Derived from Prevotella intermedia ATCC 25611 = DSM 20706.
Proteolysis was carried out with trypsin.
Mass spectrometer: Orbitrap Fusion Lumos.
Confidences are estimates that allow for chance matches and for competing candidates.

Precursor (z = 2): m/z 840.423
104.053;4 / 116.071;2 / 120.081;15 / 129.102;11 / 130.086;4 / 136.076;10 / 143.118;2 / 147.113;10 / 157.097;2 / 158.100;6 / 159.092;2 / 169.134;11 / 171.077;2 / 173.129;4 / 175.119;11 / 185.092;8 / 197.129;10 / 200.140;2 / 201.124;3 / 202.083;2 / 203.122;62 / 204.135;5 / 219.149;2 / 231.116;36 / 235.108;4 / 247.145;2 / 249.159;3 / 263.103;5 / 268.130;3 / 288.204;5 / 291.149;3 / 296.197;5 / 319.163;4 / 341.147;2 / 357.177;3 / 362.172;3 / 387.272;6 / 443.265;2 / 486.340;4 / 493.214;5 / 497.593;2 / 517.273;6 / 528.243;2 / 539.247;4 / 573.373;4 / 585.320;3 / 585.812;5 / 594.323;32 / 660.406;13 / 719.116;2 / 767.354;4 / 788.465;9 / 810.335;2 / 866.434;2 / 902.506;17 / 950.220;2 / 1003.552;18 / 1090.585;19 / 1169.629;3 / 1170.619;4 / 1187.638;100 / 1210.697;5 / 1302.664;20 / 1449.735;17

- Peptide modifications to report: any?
  Negative.

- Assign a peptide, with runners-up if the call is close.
  MVFDPSTNQSSVVIR
Probability: 0.99

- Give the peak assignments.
  175.119  y1
288.204  y2
387.272  y3
486.340  y4
573.373  y5
660.406  y6
788.465  y7
902.506  y8
1003.552  y9
1090.585  y10
1187.638  y11
594.323  y11 2+
1302.664  y12
1449.735  y13
231.116  b2
493.214  b4
1169.629  y11-H2O
1170.619  y11-NH3
585.320  y11-H2O 2+
585.812  y11-NH3 2+
203.122  a2
157.097  internal-PS-CO
185.092  internal-PS
219.149  internal-VF-CO
235.108  internal-FD-CO
247.145  internal-VF
263.103  internal-FD
362.172  internal-VFD
528.243  internal-PSTNQ
104.053  immonium M
120.081  immonium F

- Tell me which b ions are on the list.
  b2 and b4.